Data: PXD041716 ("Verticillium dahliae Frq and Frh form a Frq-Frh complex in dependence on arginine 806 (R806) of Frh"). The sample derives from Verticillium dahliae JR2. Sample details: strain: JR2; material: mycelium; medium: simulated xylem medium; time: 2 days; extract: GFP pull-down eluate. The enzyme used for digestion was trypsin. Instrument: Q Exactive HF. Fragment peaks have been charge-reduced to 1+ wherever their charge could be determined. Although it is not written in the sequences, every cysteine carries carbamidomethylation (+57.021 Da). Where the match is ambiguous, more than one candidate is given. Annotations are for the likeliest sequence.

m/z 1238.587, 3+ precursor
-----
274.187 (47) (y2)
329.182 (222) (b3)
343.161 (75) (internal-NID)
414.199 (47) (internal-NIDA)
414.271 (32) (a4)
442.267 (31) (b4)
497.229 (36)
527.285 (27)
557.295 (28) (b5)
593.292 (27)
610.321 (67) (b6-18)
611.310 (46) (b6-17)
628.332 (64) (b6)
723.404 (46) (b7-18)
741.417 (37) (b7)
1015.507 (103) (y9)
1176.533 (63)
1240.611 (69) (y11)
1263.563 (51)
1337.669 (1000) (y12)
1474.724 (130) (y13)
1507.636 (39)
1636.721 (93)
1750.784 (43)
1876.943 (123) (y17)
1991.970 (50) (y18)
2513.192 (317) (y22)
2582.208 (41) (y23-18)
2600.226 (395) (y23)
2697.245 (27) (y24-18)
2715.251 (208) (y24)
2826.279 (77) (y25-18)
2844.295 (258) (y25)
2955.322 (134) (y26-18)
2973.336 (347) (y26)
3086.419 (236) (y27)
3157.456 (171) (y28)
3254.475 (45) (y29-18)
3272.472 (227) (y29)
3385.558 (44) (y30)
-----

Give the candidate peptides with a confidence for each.
TINIDALEEDSPYNFDTSTLHPPQPEVSEAEVR - 99%